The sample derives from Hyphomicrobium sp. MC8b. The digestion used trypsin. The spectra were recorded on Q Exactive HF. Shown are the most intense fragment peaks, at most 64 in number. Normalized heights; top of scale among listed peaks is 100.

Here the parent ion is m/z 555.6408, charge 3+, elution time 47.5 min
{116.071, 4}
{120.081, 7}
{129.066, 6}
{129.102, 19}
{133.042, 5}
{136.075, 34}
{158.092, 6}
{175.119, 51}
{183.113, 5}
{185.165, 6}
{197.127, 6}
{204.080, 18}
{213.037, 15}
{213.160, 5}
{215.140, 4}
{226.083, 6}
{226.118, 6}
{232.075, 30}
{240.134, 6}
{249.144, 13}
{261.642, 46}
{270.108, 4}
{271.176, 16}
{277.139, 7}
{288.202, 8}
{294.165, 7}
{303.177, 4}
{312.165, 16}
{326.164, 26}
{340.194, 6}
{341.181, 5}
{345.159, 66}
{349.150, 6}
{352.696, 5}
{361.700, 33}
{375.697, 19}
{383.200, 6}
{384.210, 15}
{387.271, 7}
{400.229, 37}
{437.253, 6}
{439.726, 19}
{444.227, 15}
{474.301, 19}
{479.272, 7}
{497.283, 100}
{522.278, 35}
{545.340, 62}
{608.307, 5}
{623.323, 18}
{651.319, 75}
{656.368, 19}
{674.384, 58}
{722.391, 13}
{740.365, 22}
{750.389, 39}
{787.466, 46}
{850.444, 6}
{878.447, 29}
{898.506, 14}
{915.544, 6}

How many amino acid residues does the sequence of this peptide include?
Residues: 14.

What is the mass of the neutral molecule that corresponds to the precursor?
1663.901 Da, calculated as (m/z − 1.00728) × 3.

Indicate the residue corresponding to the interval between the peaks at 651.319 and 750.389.
Measured gap 99.070 versus residue mass 99.068: a match to valine (V).

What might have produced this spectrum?
HRLDEVQLEASVLR
Confidence: 99%

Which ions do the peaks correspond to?
158.09	y1-NH3
175.12	y1
185.17	int(VL-CO)
213.16	int(VL)
261.64	b4++
271.18	y2-NH3
277.14	b2-NH3
288.20	y2
294.17	b2
326.16	b5++
375.70	b6++
387.27	y3
439.73	b7++
474.30	y4
522.28	b4
545.34	y5
623.32	a5
651.32	b5
656.37	y6-H2O
674.38	y6
722.39	a6
750.39	b6
787.47	y7
878.45	b7
898.51	y8-NH3